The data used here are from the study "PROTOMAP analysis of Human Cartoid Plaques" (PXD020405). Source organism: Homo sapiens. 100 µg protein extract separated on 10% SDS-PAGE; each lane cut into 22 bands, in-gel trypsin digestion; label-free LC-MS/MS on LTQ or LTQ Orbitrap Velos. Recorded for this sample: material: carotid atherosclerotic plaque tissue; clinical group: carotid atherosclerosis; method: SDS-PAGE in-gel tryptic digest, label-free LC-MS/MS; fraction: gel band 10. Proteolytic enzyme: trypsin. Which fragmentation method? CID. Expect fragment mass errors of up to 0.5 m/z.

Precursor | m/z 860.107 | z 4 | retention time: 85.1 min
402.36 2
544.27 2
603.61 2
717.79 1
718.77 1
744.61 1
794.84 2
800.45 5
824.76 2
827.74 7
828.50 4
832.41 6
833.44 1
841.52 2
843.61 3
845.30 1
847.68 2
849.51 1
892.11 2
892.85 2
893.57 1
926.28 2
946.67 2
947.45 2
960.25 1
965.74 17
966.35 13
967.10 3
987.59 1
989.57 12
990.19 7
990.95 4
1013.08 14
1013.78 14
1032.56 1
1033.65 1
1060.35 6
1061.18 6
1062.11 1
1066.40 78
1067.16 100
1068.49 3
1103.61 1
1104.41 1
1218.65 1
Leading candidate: no reliable match